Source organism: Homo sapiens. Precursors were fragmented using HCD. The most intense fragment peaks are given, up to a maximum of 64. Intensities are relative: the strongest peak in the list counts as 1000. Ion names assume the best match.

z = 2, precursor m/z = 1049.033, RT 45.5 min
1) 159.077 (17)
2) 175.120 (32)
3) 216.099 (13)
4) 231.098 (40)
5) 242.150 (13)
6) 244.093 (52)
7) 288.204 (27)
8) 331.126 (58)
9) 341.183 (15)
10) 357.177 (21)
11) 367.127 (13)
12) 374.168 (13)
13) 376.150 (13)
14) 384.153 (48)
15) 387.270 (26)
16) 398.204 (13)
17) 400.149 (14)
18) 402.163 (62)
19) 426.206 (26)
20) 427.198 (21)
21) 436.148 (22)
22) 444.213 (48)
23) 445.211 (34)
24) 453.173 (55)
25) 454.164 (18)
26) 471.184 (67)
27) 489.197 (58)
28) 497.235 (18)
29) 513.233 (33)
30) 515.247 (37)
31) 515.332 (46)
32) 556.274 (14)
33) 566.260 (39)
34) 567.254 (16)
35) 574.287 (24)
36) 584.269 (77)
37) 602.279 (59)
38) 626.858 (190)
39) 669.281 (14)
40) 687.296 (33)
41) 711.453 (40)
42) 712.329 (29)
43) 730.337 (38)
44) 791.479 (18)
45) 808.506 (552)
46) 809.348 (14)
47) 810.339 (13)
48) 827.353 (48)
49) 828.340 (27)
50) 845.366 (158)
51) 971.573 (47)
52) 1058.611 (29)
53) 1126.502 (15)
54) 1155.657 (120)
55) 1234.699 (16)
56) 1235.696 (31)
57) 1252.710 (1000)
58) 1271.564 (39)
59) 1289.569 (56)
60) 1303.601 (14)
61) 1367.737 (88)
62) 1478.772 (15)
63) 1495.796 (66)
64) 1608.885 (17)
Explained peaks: b2 = 159.077, y1 = 175.120, b3 = 216.099, int. LQ = 242.150, int. QD = 244.093, y2 = 288.204, b4 = 331.126, int. LQD = 357.177, a5 = 374.168, b5-H2O = 384.153, y3 = 387.270, b5 = 402.163, int. SLQD = 444.213, int. PPSY = 445.211, b6-H2O = 471.184, b6 = 489.197, y4 = 515.332, a7 = 574.287, b7-H2O = 584.269, b7 = 602.279, y11++ = 626.858, y6 = 711.453, b8-H2O = 712.329, b8 = 730.337, y7-NH3 = 791.479, y7 = 808.506, b9-H2O = 827.353, b9-NH3 = 828.340, b9 = 845.366, y8 = 971.573, y9 = 1058.611, b12 = 1126.502, y10 = 1155.657, y11-H2O = 1234.699, y11 = 1252.710, b13-H2O = 1271.564, b13 = 1289.569, y12 = 1367.737, y13-NH3 = 1478.772, y13 = 1495.796, y14 = 1608.885
Top candidate: SAGDASLQDPPSYPPVQVIR (0.99)
Modifications: none; Chemical formula: C92H145N25O31; Calculated monoisotopic mass: 2096.0538 Da; Bonds covered: 17 of 19; From protein: Transmembrane protein 44 (TMEM44, Q2T9K0); Residues: 401-420; Organism: Homo sapiens; Measured neutral mass: 2096.051 Da; Order not shown by the fragments: S1-A2, P15-V16